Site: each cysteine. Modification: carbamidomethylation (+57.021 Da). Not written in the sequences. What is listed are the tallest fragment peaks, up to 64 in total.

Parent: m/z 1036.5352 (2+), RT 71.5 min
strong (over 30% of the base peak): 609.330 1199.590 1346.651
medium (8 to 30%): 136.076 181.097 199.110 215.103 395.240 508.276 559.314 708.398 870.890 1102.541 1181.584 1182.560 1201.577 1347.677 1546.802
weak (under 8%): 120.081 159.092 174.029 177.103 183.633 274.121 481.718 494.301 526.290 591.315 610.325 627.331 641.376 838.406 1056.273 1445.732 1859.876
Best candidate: [Delta:H(2)C(2)]-STPTLTVFPPSTEELQGNK [less likely]
Labelled peaks:
| m/z | ion |
|---|---|
| 1199.590 | y11 |
| 1346.651 | y12 |
| 609.330 | b6-H2O |
| 708.398 | b7-H2O |
| 215.103 | b2 |
| 508.276 | b5-H2O |
| 1102.541 | y10 |
| 181.097 | internal TP-H2O |
| 1182.560 | y11-NH3 |
| 1181.584 | y11-H2O |
| 1546.802 | y14 |
| 559.314 | y5 |
| 199.110 | internal TP |
| 526.290 | b5 |
| 1445.732 | y13 |
| 627.331 | b6 |
| 120.081 | imm. F |

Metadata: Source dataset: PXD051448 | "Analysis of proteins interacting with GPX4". Source species: Homo sapiens. Proteolysis: trypsin. Fragmentation was carried out by HCD, with LTQ Orbitrap as the instrument.